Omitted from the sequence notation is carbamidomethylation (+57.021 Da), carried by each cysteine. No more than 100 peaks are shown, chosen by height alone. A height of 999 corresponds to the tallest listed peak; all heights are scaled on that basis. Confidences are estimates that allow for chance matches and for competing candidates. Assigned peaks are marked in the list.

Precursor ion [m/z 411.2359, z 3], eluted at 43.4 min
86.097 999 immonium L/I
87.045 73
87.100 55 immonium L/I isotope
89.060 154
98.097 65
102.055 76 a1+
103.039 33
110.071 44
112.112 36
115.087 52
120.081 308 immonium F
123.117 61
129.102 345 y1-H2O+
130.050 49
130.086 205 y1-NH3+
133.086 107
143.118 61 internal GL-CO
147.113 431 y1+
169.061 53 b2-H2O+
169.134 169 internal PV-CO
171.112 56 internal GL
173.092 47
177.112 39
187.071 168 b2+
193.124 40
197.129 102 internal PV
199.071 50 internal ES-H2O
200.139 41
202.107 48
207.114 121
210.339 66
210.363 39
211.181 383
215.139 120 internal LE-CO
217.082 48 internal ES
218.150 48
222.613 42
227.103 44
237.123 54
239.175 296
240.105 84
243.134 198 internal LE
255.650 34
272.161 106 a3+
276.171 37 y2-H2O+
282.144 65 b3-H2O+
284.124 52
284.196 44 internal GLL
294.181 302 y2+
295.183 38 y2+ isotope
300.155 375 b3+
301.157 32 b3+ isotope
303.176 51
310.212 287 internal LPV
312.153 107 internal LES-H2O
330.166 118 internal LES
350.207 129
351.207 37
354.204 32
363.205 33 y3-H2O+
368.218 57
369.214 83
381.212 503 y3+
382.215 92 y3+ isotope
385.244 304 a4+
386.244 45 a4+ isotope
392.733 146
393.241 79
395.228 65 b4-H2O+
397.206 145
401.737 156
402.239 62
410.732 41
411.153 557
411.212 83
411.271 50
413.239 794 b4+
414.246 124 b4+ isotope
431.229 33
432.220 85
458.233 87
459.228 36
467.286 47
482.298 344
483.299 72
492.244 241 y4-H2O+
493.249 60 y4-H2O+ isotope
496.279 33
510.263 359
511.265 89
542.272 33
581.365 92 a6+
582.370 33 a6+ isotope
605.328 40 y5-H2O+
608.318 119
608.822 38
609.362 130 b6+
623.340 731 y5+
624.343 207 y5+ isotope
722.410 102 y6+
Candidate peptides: {"Q[Deamidated]GLLPVLESFK": 0.99}
Modified residues: deamidation on Q1
Molecular formula: C58H94N12O17
Calculated monoisotopic mass: 1230.6860 Da
Error: -0.1 ppm
Bonds covered: 8 of 10
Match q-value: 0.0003
From protein: Apolipoprotein A-I (APOA1, A0A452S0P0)
Order taken from the database: Q1-G2, L7-E8

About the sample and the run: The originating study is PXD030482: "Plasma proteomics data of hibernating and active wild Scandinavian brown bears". Source organism: Ursus arctos arctos. Digestion: trypsin. The peptide ions were fragmented by HCD; the mass spectrometer was Q Exactive HF.